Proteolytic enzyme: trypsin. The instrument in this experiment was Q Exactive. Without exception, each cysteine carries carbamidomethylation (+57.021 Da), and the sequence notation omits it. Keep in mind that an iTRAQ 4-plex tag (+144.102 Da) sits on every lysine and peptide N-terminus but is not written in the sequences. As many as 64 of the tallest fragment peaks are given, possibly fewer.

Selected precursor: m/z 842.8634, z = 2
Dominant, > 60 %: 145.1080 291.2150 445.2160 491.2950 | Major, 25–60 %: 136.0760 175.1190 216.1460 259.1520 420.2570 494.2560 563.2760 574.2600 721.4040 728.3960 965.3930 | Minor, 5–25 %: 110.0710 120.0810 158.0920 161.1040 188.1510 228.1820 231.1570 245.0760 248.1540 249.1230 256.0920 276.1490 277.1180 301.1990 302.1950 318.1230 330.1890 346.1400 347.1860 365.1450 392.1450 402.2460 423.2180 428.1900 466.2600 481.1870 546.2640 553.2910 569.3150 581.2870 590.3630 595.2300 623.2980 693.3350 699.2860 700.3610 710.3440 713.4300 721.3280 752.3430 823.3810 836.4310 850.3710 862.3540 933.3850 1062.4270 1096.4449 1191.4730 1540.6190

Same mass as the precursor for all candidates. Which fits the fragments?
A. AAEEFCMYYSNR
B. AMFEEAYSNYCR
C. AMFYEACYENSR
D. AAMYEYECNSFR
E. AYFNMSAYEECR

Select B (AMFEEAYSNYCR). Count the b and y ions that match: 2 for A, 12 for B, 5 for C, 4 for D and 2 for E.

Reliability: confident
Labelled peaks:
y1	175.1190
y5	699.2860
y6	862.3540
y7	933.3850
y8	1062.4270
y9	1191.4730
b1	216.1460
b2	347.1860
b3	494.2560
b4	623.2980
b5	752.3430
b6	823.3810
y1-NH3	158.0920
y2-NH3	318.1230
y3-NH3	481.1870
y4-NH3	595.2300
a1	188.1510
a3	466.2600
internal YSN	365.1450
F immonium	120.0810
Y immonium	136.0760
whole tag	145.1080